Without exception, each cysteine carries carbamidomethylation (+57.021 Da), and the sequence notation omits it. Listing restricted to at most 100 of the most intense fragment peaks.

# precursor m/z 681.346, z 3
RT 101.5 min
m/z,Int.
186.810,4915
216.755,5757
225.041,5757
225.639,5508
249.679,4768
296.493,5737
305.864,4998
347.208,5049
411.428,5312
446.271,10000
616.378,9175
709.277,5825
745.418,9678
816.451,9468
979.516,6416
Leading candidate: FGFPEGSVELYAEK(ac)VATR
Chance of being right: 0.90
Could also be: none in contention
Monoisotopic mass: 2041.0157 Da; Share of listed intensity explained: 51%; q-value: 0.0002; From protein: Small ribosomal subunit protein uS3 (Rps3, P62908); Residues: 77-94; Precursor neutral mass: 2041.016 Da
Identified fragments:
347.208  y3
446.271  y4
616.378  y5
745.418  y6
816.451  y7
979.516  y8

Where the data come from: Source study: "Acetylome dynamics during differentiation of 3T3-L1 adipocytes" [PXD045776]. Taxonomy: Mus musculus. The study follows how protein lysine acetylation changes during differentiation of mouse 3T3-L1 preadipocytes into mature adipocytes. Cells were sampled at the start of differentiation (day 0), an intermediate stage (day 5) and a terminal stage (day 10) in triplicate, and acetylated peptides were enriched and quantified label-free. Sample conditions: strain: 3T3-L1; material: differentiating adipocyte cells; extract: acetyl-lysine peptide immunoaffinity enrichment. Enzymatic digestion was performed using trypsin. Mass spectrometer used: Q Exactive HF.